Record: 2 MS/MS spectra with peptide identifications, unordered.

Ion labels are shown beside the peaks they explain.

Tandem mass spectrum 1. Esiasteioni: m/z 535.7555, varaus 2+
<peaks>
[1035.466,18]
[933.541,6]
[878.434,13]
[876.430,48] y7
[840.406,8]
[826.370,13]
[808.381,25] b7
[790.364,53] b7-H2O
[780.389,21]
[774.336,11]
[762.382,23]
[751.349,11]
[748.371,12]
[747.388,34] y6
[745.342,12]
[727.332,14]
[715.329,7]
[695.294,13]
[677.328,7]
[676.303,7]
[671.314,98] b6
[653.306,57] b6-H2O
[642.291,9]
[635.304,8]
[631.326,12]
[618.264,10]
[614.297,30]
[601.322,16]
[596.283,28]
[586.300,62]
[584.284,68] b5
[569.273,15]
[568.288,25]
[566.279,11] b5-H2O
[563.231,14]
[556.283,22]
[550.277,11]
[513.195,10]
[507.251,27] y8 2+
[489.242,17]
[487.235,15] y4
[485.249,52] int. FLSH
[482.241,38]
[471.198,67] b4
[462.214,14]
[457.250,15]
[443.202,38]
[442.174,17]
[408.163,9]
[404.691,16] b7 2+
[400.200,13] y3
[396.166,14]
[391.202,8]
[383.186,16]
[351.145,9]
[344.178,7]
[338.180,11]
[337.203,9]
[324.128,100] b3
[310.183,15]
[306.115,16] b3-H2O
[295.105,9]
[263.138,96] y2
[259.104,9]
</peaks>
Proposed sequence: GHEFLSHPF
Reliability: near certain, 99%
Monoisotopic mass: 1069.4981 Da
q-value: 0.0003
Measured neutral mass: 1069.496 Da
Peptide ends: one end was not made by the enzyme

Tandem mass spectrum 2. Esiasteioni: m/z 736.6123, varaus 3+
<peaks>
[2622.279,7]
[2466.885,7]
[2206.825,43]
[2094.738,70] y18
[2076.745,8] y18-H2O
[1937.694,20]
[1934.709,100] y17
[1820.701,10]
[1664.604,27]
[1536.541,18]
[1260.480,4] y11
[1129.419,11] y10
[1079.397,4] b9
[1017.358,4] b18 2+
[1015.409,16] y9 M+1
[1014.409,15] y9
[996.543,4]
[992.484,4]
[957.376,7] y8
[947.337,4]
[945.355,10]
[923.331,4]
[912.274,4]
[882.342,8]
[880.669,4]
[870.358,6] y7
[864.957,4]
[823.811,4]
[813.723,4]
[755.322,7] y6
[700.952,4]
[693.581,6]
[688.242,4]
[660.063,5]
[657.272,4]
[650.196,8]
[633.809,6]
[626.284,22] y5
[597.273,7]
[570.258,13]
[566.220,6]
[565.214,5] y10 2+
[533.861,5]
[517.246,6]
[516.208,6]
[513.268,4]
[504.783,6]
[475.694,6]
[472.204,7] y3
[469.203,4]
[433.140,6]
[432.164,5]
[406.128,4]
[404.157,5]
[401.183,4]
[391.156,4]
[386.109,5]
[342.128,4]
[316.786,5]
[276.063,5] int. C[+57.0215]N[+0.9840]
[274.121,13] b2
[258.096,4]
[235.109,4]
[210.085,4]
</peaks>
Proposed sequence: LC[+57.0215]N[+0.9840]GVQDC[+57.0215]MDGSDEGPHC[+57.0215]R
Reliability: very likely, 95%
Monoisotopic mass: 2206.8136 Da
Measured neutral mass: 2206.815 Da

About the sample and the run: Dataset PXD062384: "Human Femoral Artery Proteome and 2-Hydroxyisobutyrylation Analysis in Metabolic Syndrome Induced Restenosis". organism=Homo sapiens. Tissue ground in liquid nitrogen, lysed in Triton X-100 buffer with protease inhibitors, acetone precipitated, trypsin digested, reduced and alkylated, desalted on Strata X SPE; Khib peptide enrichment for the modification analysis; timsTOF Pro LC-MS/MS. Protein cleavage by trypsin. The measurements were made on timsTOF Pro. Fragments with a clear isotope pattern were recalculated as singly charged ions.